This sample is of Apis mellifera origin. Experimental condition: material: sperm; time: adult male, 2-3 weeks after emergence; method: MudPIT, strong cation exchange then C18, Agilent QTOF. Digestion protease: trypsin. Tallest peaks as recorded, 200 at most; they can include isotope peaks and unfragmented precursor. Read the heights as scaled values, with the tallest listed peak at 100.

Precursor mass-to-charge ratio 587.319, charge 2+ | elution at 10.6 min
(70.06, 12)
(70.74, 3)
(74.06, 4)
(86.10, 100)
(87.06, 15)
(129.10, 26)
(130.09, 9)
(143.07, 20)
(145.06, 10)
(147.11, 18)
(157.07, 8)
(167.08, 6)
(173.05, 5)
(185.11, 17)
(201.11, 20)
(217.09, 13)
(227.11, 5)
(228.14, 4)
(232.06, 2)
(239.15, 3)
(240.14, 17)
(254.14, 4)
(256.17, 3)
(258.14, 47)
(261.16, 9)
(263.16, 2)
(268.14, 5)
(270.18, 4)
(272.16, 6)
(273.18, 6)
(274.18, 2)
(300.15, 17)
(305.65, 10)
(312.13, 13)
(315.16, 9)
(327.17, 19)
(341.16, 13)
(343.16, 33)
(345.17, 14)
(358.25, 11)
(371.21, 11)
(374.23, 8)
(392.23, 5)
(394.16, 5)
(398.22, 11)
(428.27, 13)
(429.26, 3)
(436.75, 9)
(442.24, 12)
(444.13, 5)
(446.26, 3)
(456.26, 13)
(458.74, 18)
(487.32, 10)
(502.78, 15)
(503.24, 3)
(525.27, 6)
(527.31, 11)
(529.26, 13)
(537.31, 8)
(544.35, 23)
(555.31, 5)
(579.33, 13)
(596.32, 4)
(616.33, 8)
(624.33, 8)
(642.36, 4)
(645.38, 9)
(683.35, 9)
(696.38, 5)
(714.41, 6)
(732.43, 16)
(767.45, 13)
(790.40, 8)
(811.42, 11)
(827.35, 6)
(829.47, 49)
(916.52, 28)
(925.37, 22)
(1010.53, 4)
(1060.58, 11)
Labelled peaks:
* 147.11 = y1 +K
* 374.23 = y3 +VQ
* 487.32 = y4 +I
* 544.35 = y5 +G
* 645.38 = y6 +T
* 732.43 = y7 +S
* 829.47 = y8 +P
* 916.52 = y9 +S
* 458.74 = y9 2+
* 145.06 = b2 +SG
* 258.14 = b3 +L
* 345.17 = b4 +S
* 442.24 = b5 +P
* 529.26 = b6 +S
* 129.10 = y1-H2O
* 130.09 = y1-NH3
* 527.31 = y5-NH3
* 714.41 = y7-H2O
* 240.14 = b3-H2O
* 327.17 = b4-H2O
* 1010.53 = b11-NH3
* 270.18 = internal-GIV
* 272.16 = internal-TGI
* 343.16 = internal-PSTG
* 555.31 = internal-PSTGIV
* 70.06 = imm P
* 74.06 = imm T
* 86.10 = imm L/I
Candidates, best first:
* SGLSPSTGIVQK (good, 90%)
Formula: C50H88N14O18
Monoisotopic mass: 1172.6401 Da
Explained intensity: 54%
Cleavages seen: 9 of 11
Source protein: aldehyde dehydrogenase (NAD(+)) (411140, A0A7M7R8K7)
Position in protein: 403-414
Organism: Apis mellifera
Precursor neutral mass: 1172.623 Da
Specificity: one end was not made by the enzyme